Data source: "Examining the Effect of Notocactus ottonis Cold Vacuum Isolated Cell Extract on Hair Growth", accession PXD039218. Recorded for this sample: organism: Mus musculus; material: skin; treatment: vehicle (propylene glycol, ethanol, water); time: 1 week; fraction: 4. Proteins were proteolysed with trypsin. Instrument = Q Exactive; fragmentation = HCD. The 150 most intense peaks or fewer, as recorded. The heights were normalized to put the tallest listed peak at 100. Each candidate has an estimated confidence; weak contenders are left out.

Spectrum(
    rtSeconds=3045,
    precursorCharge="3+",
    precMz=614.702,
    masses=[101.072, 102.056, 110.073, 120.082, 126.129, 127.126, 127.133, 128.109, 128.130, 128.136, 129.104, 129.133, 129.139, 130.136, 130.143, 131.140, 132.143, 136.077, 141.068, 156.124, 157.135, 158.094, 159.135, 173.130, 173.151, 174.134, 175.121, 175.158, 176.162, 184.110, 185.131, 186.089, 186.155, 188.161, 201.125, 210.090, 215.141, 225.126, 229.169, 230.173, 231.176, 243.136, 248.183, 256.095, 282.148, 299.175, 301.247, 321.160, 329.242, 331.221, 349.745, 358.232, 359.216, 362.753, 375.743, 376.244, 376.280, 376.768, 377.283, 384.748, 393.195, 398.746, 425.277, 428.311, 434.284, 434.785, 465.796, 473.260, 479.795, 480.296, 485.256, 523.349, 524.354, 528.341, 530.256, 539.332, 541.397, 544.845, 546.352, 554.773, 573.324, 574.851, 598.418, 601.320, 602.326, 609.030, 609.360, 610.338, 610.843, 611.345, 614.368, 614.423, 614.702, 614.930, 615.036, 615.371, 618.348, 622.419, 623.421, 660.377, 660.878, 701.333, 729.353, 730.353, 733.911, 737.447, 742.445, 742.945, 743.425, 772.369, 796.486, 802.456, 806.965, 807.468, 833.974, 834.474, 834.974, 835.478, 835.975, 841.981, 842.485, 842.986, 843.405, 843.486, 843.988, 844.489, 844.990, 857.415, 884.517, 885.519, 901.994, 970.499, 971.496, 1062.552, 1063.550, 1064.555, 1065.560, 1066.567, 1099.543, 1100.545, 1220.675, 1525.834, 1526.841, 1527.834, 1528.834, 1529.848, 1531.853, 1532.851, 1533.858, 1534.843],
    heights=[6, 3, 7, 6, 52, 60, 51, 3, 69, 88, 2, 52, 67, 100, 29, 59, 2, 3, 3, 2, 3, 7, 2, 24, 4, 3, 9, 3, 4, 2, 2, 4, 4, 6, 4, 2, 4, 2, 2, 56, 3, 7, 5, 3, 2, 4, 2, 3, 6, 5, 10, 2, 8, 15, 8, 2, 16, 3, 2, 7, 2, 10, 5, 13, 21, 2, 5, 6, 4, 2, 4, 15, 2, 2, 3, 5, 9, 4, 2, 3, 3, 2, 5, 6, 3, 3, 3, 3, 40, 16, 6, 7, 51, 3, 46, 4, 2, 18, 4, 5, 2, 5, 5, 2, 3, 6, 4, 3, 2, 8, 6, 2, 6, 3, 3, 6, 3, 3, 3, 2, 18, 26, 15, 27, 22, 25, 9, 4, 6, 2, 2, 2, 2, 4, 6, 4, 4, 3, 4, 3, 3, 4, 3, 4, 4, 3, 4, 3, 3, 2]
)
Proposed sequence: (+229.16)-ENQK(+229.16)FDVFK(+229.16) [almost certain, 99%]
Chemical formula: C77[13C]12H139N16[15N]3O22 | Bond coverage: 8 of 8 | Protein: Cystatin-B (Cstb, Q62426) | Protein positions: 31-39 | Order not fixed by the main ion series: none
Fragment assignments:
m/z 130.136: reporter
m/z 128.136: reporter
m/z 128.130: reporter
m/z 129.139: reporter
m/z 127.126: reporter
m/z 131.140: reporter
m/z 230.173: tag ion
m/z 126.129: reporter
m/z 129.133: reporter
m/z 127.133: reporter
m/z 614.702: precursor+++
m/z 615.036: precursor+++ isotope
m/z 610.843: b6++
m/z 130.143: reporter
m/z 622.419: y3
m/z 376.280: y1
m/z 611.345: b6++ isotope
m/z 523.349: y2
m/z 359.216: b1
m/z 101.072: imm. Q
m/z 120.082: imm. F
m/z 884.517: y5
m/z 737.447: y4
m/z 601.320: b3
m/z 473.260: b2
m/z 660.377: b7++
m/z 331.221: a1
m/z 615.371: precursor+++ 2nd isotope
m/z 479.795: b4++
m/z 742.445: y8++
m/z 623.421: y3 isotope
m/z 609.360: precursor-NH3+++ isotope
m/z 573.324: a3
m/z 102.056: imm. E
m/z 742.945: y8++ isotope
m/z 609.030: precursor-NH3+++
m/z 733.911: b8++
m/z 602.326: b3 isotope
m/z 1220.675: b6
m/z 231.176: tag ion isotope
m/z 885.519: y5 isotope
m/z 132.143: reporter isotope
m/z 660.878: b7++ isotope
m/z 480.296: b4++ isotope
m/z 524.354: y2 isotope
m/z 377.283: y1 isotope